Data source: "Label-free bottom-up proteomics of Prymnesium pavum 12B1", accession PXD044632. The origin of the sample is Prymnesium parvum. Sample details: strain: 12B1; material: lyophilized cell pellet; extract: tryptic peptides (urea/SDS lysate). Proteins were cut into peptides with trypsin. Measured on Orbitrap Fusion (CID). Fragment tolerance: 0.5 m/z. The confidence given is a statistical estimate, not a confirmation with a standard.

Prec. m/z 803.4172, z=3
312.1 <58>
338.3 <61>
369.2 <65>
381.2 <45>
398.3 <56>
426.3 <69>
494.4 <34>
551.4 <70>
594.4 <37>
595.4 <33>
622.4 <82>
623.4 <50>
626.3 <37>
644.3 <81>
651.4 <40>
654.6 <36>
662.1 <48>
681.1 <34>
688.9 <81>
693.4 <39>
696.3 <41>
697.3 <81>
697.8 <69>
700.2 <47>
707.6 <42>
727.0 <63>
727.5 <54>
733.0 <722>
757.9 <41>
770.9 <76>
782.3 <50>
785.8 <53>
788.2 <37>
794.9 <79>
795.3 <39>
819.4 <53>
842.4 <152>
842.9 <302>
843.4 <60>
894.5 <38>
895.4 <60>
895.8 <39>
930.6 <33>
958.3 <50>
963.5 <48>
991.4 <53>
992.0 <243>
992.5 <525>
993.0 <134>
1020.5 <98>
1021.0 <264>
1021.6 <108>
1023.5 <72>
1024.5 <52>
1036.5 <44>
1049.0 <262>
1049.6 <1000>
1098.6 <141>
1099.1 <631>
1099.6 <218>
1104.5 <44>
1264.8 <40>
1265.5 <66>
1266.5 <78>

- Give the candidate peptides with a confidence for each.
  VLVGGPTTPQGHAAVQC(+57.02)LANVYR (99%)

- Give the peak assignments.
  m/z 338.3: y2+
m/z 369.2: b4+
m/z 426.3: b5+
m/z 551.4: y4+
m/z 622.4: y5+
m/z 644.3: b14++
m/z 733.0: y21+++
m/z 842.9: y15++
m/z 895.4: y7+
m/z 992.5: y18++
m/z 1020.5: y19++
m/z 1023.5: y8+
m/z 1024.5: y8+ isotope
m/z 1049.0: y20++
m/z 1098.6: y21++
m/z 1264.8: y11+

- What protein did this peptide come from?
  UDP-glucose 6-dehydrogenase (AB1Y20_001704, A0AB34K8I3), residues 186 to 208.